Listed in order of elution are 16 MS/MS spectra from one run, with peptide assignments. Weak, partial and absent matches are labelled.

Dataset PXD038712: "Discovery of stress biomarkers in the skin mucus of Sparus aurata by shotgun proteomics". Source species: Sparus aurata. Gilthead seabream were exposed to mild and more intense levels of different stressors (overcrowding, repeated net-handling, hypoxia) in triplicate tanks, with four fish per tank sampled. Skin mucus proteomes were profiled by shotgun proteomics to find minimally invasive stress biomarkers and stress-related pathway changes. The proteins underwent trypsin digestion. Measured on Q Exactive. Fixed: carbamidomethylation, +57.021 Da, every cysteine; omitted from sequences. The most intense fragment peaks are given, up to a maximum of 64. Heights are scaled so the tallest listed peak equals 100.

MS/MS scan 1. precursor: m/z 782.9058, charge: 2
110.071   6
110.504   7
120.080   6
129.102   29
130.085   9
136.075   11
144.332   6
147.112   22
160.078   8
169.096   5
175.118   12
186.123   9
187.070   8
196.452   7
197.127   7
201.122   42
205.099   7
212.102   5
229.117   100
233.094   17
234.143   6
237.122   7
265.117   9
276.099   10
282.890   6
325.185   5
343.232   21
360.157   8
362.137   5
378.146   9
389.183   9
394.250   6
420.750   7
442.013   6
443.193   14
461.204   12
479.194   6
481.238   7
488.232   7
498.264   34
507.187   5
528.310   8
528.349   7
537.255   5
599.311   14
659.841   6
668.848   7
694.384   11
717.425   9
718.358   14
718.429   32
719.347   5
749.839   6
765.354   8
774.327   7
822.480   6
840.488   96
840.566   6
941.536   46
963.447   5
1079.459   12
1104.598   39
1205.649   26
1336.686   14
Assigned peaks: y1 +K (147.112); y3 +PV (343.232); y5 +GK (528.349); y8 +PTN (840.488); y8++ (420.750); y9 +T (941.536); y10 +Y (1104.598); y11 +T (1205.649); y12 +M (1336.686); y12++ (668.848); b2 +VE (229.117); b3 +M (360.157); b4 +T (461.204); y1-H2O (129.102); y1-NH3 (130.085); y8-H2O (822.480); y12-H2O++ (659.841); b4-H2O (443.193); a2 (201.122); int GK (186.123); int PV (197.127); int MT-CO (205.099); int MT (233.094); int TY-CO (237.122); int TY (265.117); int EMT (362.137); int PTNGK (498.264); Imm-Y (136.075)
Putative peptide: VEMTYTPTNGKPVK
Match confidence: 0.99
Close rivals: none in contention
Theoretical neutral mass: 1563.7967 Da | Explained intensity: 68% | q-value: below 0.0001 | Observed mass: 1563.797 Da

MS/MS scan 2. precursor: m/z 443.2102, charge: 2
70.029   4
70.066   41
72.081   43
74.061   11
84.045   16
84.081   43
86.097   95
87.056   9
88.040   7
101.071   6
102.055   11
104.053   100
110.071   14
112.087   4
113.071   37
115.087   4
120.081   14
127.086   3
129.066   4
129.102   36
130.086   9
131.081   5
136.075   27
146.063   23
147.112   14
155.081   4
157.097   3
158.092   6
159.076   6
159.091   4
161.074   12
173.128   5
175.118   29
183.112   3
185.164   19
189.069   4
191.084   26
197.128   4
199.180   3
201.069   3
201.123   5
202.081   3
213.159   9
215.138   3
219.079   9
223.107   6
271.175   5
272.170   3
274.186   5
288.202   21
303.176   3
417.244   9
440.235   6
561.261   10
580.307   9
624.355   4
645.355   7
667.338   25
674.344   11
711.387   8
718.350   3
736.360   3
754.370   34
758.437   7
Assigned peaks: y1 +R (175.118); y2 +L (288.202); y3 +E (417.244); y4 +Y (580.307); y5 +S (667.338); y6 +S (754.370); b2 +MS (219.079); y1-NH3 (158.092); y2-NH3 (271.175); y6-H2O (736.360); b2-H2O (201.069); a2 (191.084); Imm-E-H2O (84.045); Imm-L/I (86.097); Imm-E (102.055); Imm-M (104.053); Imm-R-NH3 (112.087); Imm-Y (136.075)
Putative peptide: MSSYELR
Match confidence: 0.99
Close rivals: none in contention
Theoretical neutral mass: 884.4062 Da | Explained intensity: 47% | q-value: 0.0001 | Observed mass: 884.406 Da

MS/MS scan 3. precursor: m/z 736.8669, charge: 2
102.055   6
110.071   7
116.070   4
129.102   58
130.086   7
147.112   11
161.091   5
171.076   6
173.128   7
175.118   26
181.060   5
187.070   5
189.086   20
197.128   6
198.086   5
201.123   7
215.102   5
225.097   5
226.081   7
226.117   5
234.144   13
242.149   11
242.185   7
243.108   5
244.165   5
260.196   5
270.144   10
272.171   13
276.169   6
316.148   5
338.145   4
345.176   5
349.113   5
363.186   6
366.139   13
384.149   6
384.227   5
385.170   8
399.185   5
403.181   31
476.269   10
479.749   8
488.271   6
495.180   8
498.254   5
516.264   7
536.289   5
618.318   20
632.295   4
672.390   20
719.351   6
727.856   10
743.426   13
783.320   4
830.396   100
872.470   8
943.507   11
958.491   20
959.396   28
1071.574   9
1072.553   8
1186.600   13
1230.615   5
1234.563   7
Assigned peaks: y1 +K (147.112); y2 +S (234.144); y3 +E (363.186); y4 +I (476.269); y6 +PV (672.390); y7 +A (743.426); y8 +E (872.470); y9 +A (943.507); y10 +E (1072.553); y12 +GT (1230.615); b2 +QN (243.108); y1-H2O (129.102); y1-NH3 (130.086); y3-H2O (345.176); b2-H2O (225.097); b2-NH3 (226.081); b4-NH3 (384.149); b8-H2O (783.320); prec-H2O++ (727.856); Imm-E (102.055)
Putative peptide: QNGTEAEAPVIESK
Match confidence: 0.99
Close rivals: none in contention
Theoretical neutral mass: 1471.7155 Da | Explained intensity: 31% | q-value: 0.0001 | Observed mass: 1471.719 Da

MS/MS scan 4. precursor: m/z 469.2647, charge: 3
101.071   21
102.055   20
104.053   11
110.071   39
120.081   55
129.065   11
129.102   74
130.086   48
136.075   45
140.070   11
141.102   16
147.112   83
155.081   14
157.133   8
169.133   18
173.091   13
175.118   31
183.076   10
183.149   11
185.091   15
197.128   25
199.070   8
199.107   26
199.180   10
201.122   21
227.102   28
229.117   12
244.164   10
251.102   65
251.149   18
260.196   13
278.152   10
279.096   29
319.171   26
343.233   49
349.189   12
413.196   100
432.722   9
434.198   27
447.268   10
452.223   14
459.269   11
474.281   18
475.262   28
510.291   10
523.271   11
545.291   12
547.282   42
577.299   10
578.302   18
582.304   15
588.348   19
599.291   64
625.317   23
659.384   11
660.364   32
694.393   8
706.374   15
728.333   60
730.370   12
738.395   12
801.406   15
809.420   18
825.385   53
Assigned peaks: y1 +K (147.112); y3 +PV (343.233); y5 +SD (545.291); y7 +GQ (730.370); y8 +A (801.406); y1-H2O (129.102); y1-NH3 (130.086); b4-H2O (474.281); b4-NH3 (475.262); b5-NH3 (588.348); b6-NH3 (659.384); b10-H2O++ (523.271); a1 (101.071); Imm-H (110.071)
Putative peptide: QILHLAGQSDPVK
Match confidence: 0.90
Close rivals: none in contention
Theoretical neutral mass: 1404.7725 Da | Explained intensity: 28% | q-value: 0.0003 | Observed mass: 1404.772 Da

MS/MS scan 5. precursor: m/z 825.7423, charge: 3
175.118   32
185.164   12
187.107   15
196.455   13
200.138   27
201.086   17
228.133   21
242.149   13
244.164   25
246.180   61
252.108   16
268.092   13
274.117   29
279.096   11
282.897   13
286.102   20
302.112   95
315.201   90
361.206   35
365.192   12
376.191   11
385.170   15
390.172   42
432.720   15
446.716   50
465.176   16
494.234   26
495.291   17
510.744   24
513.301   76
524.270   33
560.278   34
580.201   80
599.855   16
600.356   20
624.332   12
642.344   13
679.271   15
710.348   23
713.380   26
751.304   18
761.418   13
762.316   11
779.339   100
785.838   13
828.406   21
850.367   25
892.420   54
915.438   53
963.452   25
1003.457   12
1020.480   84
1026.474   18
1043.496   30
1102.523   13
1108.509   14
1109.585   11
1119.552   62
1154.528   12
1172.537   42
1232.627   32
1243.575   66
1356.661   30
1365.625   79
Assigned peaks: y3 +PAK (315.201); y5 +PT (513.301); y6 +E (642.344); y7 +A (713.380); y8 +D (828.406); y9 +S (915.438); y10 +Q (1043.496); y11 +E (1172.537); y12 +A (1243.575); y13 +I (1356.661); b2 +HN (252.108); b3 +L (365.192); b4 +E (494.234); b7 +GNN (779.339); b7++ (390.172); b8 +I (892.420); b8++ (446.716); b9 +Q (1020.480); b9++ (510.744); b10 +V (1119.552); b10++ (560.278); b11 +I (1232.627); y2-H2O (200.138); y5-H2O (495.291); y6-H2O (624.332); y10-NH3 (1026.474); y11-H2O (1154.528); b7-NH3 (762.316); b9-NH3 (1003.457); b10-NH3 (1102.523); int AE (201.086); int NL (228.133); int IQ (242.149)
Putative peptide: HNLEGNNIQVIAEQSDAEPTPAK
Match confidence: 0.99
Close rivals: none in contention
Theoretical neutral mass: 2474.2037 Da | Explained intensity: 59% | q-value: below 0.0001 | Observed mass: 2474.205 Da

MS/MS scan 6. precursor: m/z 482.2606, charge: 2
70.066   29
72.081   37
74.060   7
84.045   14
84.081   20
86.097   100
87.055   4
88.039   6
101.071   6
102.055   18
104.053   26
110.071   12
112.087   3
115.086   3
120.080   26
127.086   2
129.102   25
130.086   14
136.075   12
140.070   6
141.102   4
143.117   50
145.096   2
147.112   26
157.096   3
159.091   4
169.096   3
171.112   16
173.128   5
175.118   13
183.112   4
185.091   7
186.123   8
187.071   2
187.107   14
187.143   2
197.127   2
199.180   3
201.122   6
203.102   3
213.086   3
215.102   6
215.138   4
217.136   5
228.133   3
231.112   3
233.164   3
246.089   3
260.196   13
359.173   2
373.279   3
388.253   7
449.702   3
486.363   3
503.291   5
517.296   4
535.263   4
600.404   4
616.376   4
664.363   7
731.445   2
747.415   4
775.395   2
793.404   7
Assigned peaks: y1 +K (147.112); y2 +L (260.196); y4 +GA (388.253); y5 +E (517.296); y6 +F (664.363); y7 +E (793.404); b2 +GL (171.112); y1-H2O (129.102); y1-NH3 (130.086); y7-H2O (775.395); a2 (143.117); int EG (187.071); Imm-E-H2O (84.045); Imm-K-NH3 (84.081); Imm-L/I (86.097); Imm-E (102.055); Imm-F (120.080)
Putative peptide: GLEFEGALK
Match confidence: 0.99
Close rivals: none in contention
Theoretical neutral mass: 962.5073 Da | Explained intensity: 54% | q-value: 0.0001 | Observed mass: 962.507 Da
Probable second peptide in the scan: ETMNLILK (2+), giving y3 (373.279); y4 (486.363); y5 (600.404); y6 (731.445)

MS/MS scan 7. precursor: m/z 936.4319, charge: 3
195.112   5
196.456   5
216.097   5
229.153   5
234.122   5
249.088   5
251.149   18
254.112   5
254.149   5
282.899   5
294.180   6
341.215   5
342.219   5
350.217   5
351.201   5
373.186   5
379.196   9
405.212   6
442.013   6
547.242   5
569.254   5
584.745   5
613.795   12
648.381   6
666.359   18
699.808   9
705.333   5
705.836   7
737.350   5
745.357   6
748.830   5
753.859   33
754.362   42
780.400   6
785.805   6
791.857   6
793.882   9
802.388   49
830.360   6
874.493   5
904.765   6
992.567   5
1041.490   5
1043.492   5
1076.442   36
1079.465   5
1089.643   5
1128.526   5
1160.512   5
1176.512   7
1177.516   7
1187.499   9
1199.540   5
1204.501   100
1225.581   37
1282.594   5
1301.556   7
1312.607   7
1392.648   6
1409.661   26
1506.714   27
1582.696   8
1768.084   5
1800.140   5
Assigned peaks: y2 +FK (294.180); y5 +PFQ (666.359); y6 +N (780.400); y9 +SSS (1041.490); y10 +S (1128.526); y11 +P (1225.581); y12 +S (1312.607); y13 +P (1409.661); y13++ (705.333); y14 +P (1506.714); y14++ (753.859); y15++ +P (802.388); b10 (1076.442); b11 +Q (1204.501); b12 +P (1301.556); b13++ +P (699.808); b15 +PS (1582.696); b15++ (791.857); y3-NH3 (405.212); y13-NH3 (1392.648); y15-NH3++ (793.882); a11 (1176.512); int PP (195.112); int PFQ (373.186); int PPPS (379.196); y13++ M+1 (705.836); y14++ M+1 (754.362); a11 M+1 (1177.516)
Putative peptide: GSTESVERDDQPPPSPSSSSNPFQFK
Match confidence: 0.90
Close rivals: none in contention
Theoretical neutral mass: 2806.2682 Da | Explained intensity: 70% | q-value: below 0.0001 | Observed mass: 2806.274 Da

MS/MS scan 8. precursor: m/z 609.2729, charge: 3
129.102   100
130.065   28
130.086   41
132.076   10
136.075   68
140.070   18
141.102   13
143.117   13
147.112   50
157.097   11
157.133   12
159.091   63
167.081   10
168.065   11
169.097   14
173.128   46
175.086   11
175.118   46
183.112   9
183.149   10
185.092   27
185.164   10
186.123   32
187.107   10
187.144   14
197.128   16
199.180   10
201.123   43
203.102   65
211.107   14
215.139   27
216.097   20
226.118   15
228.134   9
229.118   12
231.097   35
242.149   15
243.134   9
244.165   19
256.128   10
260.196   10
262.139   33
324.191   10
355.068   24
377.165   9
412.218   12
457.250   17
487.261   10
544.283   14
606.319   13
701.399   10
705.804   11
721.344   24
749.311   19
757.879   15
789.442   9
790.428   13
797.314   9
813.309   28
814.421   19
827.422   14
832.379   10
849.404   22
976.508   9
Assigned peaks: y1 +K (147.112); y2 +D (262.139); y3 +D (377.165); y7 (813.309); y12++ (705.804); b2 +TE (231.097); b8 (827.422); y1-H2O (129.102); y1-NH3 (130.086); y7-CH4SO (749.311); a2 (203.102); int EGKP (412.218); Imm-W (159.091)
Putative peptide: TEGKPSINWGTMM[Oxidation]DDK
Match confidence: 0.45
Close rivals: TEGKPSINWGTM[Oxidation]MDDK (0.45)
The doubt is over which residue is modified.
Observed mass: 1824.797 Da

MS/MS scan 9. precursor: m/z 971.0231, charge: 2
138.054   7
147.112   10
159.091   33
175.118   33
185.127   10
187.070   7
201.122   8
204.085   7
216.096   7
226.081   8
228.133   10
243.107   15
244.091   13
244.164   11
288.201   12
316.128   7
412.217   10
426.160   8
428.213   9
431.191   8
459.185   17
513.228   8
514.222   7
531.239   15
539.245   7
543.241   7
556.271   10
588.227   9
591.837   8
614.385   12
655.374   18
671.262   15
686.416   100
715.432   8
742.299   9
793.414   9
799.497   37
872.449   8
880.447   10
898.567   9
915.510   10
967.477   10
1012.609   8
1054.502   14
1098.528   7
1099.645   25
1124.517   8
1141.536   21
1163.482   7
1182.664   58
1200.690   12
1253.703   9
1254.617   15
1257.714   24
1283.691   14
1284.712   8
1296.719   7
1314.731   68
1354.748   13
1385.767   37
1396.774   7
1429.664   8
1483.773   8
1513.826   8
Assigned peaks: y1 +R (175.118); y2 +L (288.201); y6 (686.416); y7 +L (799.497); y8 +V (898.567); y9 +N (1012.609); y10 +S (1099.645); y11 +T (1200.690); y12 +G (1257.714); y13 +G (1314.731); y14 +A (1385.767); y15 +Q (1513.826); b2 +IA (185.127); b4 +EN (428.213); b5 +Q (556.271); y11-H2O++ (591.837); y13-H2O (1296.719); b5-NH3 (539.245); b12-H2O (1124.517); int GGT (216.096); int EN-H2O (226.081); int NQ (243.107); int EN (244.091)
Putative peptide: IAENQAGGTSNVLPSTLLR
Match confidence: 0.99
Close rivals: none in contention
Theoretical neutral mass: 1940.0327 Da | Explained intensity: 49% | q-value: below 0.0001 | Observed mass: 1940.032 Da

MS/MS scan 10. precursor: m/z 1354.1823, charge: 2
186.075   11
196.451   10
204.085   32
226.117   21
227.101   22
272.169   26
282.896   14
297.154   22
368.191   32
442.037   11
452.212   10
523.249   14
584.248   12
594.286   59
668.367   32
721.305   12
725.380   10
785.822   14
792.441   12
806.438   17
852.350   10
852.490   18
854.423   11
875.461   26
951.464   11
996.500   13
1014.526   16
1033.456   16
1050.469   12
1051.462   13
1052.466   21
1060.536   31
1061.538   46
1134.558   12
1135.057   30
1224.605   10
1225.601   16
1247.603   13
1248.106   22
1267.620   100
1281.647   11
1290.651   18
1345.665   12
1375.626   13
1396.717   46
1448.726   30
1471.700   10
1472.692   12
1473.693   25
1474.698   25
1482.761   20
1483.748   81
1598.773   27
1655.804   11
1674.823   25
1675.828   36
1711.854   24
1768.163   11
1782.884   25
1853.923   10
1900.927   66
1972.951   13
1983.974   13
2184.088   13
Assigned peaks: y11 (1014.526); y15 (1396.717); y16 +S (1483.748); y17 +D (1598.773); y18 +L (1711.854); y19 +A (1782.884); y20 +A (1853.923); b3 +AGP (226.117); b8 (725.380); b9 +E (854.423); b11 +AA (996.500); b13 +LD (1224.605); y14-H2O (1281.647); b7-H2O (594.286); b18-H2O (1675.828); prec-NH3++ (1345.665)
Putative peptide: AGPGELSLEAALDSPPTSPTGSRPGSGAK
Match confidence: 0.90
Close rivals: none in contention
Theoretical neutral mass: 2706.3461 Da | Explained intensity: 29% | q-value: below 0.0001 | Observed mass: 2706.350 Da

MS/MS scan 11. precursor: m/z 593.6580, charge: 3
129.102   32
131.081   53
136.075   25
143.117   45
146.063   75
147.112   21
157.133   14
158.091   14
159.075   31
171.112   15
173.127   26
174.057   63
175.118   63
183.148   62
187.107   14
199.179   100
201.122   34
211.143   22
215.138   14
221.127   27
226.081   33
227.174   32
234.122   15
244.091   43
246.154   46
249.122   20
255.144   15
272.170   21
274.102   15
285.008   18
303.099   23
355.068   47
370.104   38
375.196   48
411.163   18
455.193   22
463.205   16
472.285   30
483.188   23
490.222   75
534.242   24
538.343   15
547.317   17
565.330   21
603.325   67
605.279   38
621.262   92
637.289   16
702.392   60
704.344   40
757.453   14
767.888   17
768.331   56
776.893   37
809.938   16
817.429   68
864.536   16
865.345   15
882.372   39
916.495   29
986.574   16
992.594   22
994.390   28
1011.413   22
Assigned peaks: y1 +R (175.118); y4 +ACG (463.205); y5 +A (534.242); y6 +A (605.279); y7 +V (704.344); y8 +I (817.429); y9 +V (916.495); y15++ (776.893); b2 +LI (227.174); y1-NH3 (158.091); y15-H2O++ (767.888); a2 (199.179)
Putative peptide: LIEALADHVIVAAACGR
Match confidence: 0.99
Close rivals: none in contention
Theoretical neutral mass: 1777.9509 Da | Explained intensity: 22% | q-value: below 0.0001 | Observed mass: 1777.952 Da

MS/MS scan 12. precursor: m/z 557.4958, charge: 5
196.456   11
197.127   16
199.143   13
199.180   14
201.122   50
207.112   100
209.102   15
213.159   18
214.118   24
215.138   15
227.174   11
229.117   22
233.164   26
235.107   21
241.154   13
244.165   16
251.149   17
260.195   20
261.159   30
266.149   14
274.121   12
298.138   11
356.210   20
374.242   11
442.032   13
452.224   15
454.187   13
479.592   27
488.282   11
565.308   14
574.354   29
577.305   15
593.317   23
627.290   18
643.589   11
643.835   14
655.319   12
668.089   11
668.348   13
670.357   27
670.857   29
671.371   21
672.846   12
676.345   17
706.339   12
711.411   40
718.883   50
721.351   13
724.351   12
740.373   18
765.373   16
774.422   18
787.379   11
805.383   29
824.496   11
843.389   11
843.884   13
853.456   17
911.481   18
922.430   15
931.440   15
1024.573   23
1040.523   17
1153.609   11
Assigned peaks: y2 +IK (260.195); y4++ +NI (244.165); y5 +S (574.354); y6 +H (711.411); y6++ (356.210); y7 +I (824.496); y9 +AE (1024.573); b2 +VN (214.118); b8-NH3 (922.430)
Putative peptide: VNMAHLCIVGSHAVNGVAEIHSNIIK
Match confidence: 0.90
Close rivals: none in contention
Theoretical neutral mass: 2782.4371 Da | Explained intensity: 16% | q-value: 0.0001 | Observed mass: 2782.443 Da

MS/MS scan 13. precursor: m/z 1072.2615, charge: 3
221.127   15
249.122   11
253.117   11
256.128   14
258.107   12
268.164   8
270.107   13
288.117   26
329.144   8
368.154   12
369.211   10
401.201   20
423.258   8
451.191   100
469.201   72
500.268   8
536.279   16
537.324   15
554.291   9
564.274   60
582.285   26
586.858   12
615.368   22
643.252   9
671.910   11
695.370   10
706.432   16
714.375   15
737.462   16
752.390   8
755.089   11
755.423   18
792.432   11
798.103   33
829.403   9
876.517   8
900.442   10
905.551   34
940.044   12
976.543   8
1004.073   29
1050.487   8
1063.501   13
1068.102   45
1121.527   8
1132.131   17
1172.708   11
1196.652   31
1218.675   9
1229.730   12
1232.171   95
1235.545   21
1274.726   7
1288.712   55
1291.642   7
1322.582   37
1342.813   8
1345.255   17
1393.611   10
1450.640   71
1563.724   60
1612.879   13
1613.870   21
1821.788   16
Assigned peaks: y2 +FS (253.117); b7 (737.462); b9 +PA (905.551); b11++ +PA (537.324); b12 +V (1172.708); b12++ (586.858); b13 +G (1229.730); b13++ (615.368); b14 +I (1342.813); b14++ (671.910); b19++ (940.044); b20++ +Q (1004.073); b21++ +Q (1068.102); b22++ +Q (1132.131); b23++ +E (1196.652); b24++ +A (1232.171); b25++ +I (1288.712); b26++ +L (1345.255); int PAV (268.164); int QEA (329.144)
Putative peptide: LVSRPALPAPAVGIGTLHQQQQEAILTATFS
Match confidence: 0.99
Close rivals: none in contention
Theoretical neutral mass: 3213.7510 Da | Explained intensity: 34% | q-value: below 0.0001 | Observed mass: 3213.763 Da

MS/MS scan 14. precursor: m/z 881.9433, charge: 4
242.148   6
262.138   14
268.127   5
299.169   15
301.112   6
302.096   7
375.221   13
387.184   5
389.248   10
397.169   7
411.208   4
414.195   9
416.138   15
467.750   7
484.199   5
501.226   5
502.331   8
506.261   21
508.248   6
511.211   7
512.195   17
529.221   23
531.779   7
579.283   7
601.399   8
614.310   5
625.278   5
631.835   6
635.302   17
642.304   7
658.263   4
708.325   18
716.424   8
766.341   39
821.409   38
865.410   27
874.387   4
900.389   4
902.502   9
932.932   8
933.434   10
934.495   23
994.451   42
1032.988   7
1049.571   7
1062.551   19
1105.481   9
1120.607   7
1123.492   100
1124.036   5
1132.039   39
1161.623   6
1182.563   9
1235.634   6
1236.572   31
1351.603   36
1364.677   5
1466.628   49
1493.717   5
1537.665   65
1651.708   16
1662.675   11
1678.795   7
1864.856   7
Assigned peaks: y4 (389.248); y5 +L (502.331); y6 +V (601.399); y7 +D (716.424); y8 +W (902.502); y9 +F (1049.571); y10 +A (1120.607); y11 +D (1235.634); y12 +E (1364.677); y13 +E (1493.717); y15 +GQ (1678.795); y17 +GE (1864.856); y17++ (932.932); y19++ +SL (1032.988); y21++ +PT (1132.039); y22++ +T (1182.563); b5 (508.248); b6 +A (579.283); b7 +E (708.325); b8 +L (821.409); b8++ (411.208); b9 +L (934.495); b9++ (467.750); b10 +Q (1062.551); b10++ (531.779); b11 +V (1161.623); b12++ +T (631.835); int TPTS (387.184); y17++ M+1 (933.434)
Putative peptide: GAEHLAELLQVTPTSLGEGQEEDAFWDVLGGKK
Match confidence: 0.99
Close rivals: none in contention
Theoretical neutral mass: 3523.7471 Da | Explained intensity: 32% | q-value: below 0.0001 | Observed mass: 3523.744 Da

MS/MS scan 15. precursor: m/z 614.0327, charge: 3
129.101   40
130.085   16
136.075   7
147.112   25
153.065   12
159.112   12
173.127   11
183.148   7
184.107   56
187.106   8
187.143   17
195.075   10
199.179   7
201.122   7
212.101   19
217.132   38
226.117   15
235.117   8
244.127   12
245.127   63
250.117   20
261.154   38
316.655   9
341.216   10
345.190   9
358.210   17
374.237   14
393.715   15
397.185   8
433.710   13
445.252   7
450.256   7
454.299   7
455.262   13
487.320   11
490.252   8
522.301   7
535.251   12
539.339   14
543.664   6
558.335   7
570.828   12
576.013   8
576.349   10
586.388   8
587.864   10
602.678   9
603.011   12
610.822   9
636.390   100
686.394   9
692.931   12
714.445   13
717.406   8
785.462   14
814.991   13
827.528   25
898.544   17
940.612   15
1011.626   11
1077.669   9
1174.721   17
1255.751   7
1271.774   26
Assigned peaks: y1 +K (147.112); y2 +N (261.154); y3 +L (374.237); y4 +L (487.320); y5 +V (586.388); y6 +Q (714.445); y7 +L (827.528); y8 +L (940.612); y9 +H (1077.669); y9++ (539.339); y10 +P (1174.721); y10++ (587.864); y11 +P (1271.774); y11++ (636.390); y12++ +L (692.931); y14++ +PF (814.991); y14+++ (543.664); y15+++ +P (576.013); b2 +NP (212.101); y1-H2O (129.101); y1-NH3 (130.085); y2-NH3 (244.127); b2-NH3 (195.075); a2 (184.107); int PF-CO (217.132); int PH (235.117); int PF (245.127); int LQV (341.216); int PFL (358.210); int LPPH (445.252); int LLQV (454.299); int PPFL (455.262); int PPHLL (558.335); int PPHLLQ (686.394); y15+++ M+1 (576.349)
Putative peptide: NPPFLPPHLLQVLLNK
Match confidence: 0.99
Close rivals: none in contention
Theoretical neutral mass: 1839.0771 Da | Explained intensity: 69% | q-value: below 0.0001 | Observed mass: 1839.076 Da

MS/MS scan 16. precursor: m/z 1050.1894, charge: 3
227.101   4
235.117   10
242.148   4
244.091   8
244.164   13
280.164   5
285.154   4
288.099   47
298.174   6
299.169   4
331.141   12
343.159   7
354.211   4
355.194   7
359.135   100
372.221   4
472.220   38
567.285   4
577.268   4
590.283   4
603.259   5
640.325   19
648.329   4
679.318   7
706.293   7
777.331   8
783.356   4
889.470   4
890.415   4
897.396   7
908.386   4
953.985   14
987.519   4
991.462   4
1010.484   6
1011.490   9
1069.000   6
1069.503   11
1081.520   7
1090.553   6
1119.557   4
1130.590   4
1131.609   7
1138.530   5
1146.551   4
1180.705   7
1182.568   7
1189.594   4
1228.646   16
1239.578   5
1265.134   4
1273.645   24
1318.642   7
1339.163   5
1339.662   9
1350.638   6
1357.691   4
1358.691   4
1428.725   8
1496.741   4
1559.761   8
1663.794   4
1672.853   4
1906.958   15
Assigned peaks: y2 +PK (244.164); y3 +Q (372.221); y5 +FE (648.329); y7 +QI (889.470); y10 +PEI (1228.646); y11 +E (1357.691); y12 +A (1428.725); y13 +M (1559.761); y14 +L (1672.853); y16 +PH (1906.958); y16++ (953.985); y17++ +D (1011.490); y23++ (1273.645); y24++ +M (1339.163); b2 +[Acetyl]-MN (288.099); b3 +A (359.135); b4 +L (472.220); b5 +M (603.259); y3-H2O (354.211); y3-NH3 (355.194); y23-NH3++ (1265.134); a3 (331.141); int EP (227.101); int PH (235.117); int IQ (242.148); int PSI-H2O (280.164); int PSI (298.174); int NAL (299.169); int LGGD (343.159); int PHLMAE (679.318); y24++ M+1 (1339.662); y11 M+1 (1358.691)
Putative peptide: [Acetyl]-MNALMPSILGGDPHLMAEPEIQIFEQPK
Match confidence: 0.99
Close rivals: none in contention
Theoretical neutral mass: 3147.5443 Da | Explained intensity: 68% | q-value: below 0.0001 | Observed mass: 3147.546 Da